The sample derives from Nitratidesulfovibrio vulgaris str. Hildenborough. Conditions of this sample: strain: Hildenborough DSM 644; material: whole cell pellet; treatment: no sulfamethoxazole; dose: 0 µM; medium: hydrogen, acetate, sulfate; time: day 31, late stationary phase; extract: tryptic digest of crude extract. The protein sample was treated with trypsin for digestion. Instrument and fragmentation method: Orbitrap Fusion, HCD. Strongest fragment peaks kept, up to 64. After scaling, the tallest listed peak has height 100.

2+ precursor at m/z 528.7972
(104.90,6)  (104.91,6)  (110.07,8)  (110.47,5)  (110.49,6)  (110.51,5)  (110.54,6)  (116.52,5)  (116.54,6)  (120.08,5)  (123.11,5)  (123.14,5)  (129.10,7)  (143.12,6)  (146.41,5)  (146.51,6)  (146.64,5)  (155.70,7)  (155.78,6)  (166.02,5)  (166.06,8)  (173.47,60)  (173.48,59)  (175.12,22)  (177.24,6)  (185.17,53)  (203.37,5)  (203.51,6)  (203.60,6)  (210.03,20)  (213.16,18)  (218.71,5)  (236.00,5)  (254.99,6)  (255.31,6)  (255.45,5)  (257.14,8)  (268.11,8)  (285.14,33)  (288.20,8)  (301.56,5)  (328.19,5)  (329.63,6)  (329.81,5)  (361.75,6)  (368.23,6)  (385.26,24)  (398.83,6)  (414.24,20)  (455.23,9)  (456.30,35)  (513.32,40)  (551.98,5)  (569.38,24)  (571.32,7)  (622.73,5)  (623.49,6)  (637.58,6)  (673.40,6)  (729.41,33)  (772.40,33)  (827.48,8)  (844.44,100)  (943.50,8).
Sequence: LVDC(+57.02)LAPLR
Chance of being right: 99%
Molecular formula: C46H81N13O13S | Error: +0.1 ppm | Share of listed intensity explained: 38% | Bond coverage: 8 of 8 | From protein: D-glycero-beta-D-manno-heptose 1-phosphate adenylyltransferase (DVU_0144, Q72FR9) | Protein's organism: Nitratidesulfovibrio vulgaris | Observed mass: 1055.580 Da | Order taken from the database: none
Explained peaks: {"175.12": "y1+", "185.17": "a2+", "213.16": "b2+", "288.20": "y2+", "328.19": "b3+", "368.23": "y3-NH3+", "385.26": "y3+", "456.30": "y4+", "569.38": "y5+", "729.41": "y6+", "844.44": "y7+", "943.50": "y8+"}